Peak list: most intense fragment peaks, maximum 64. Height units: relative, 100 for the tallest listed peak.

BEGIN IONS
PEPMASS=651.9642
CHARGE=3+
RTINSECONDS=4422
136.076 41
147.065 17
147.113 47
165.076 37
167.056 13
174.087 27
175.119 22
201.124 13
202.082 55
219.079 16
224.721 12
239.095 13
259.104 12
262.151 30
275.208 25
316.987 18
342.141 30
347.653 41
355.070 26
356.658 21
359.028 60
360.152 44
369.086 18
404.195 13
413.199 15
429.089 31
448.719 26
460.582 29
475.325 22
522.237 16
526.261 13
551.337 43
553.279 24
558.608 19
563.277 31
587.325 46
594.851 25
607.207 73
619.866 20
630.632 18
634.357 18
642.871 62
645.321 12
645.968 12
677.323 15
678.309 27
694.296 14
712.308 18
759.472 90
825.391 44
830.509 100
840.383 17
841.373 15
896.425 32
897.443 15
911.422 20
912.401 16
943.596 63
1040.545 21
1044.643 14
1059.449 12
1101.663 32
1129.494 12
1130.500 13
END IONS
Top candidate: RSGM[+15.9949]YTIAM[+15.9949]AYNGTGSNK
Certainty: high, 90%
Modified residues: oxidation on M4 and oxidation on M9
Formula: C80H128N24O29S2
Precursor error: -0.7 ppm
Intensity explained: 25%
Backbone bonds with an ion: 8 of 17
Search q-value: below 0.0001
Protein's organism: Drosophila melanogaster
Observed mass: 1952.871 Da
Residues whose order the peaks leave open: R1-T6, G13-N17
Peak assignments: 136.076: immonium Y | 147.113: y1 | 347.653: b6-H2O 2+ | 356.658: b6 2+ | 404.195: b7-H2O 2+ | 413.199: b7 2+ | 448.719: b8 2+ | 522.237: b9 2+ | 563.277: y6 | 630.632: precursor-CH4SO 3+ | 677.323: y7 | 694.296: b6-H2O | 712.308: b6 | 825.391: b7 | 840.383: y8 | 896.425: b8 | 911.422: y9 | 1129.494: y11 | 1130.500: y11 isotope
Likely also present: NSGTLAGNISIKK (2+, m/z 651.87): 202.082: b2 | 259.104: b3 | 275.208: y2 | 360.152: b4 | 475.325: y4 | 759.472: y7 | 830.509: y8 | 943.596: y9 | 1044.643: y10 | 1101.663: y11

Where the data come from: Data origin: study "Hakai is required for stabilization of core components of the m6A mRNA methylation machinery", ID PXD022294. The sample originates from Drosophila melanogaster. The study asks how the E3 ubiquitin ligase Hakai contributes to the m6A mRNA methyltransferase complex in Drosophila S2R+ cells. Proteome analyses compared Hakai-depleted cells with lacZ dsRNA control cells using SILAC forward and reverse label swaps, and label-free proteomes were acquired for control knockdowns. The digestion used trypsin. Instrument used: Q Exactive Plus. Fragmentation used: HCD.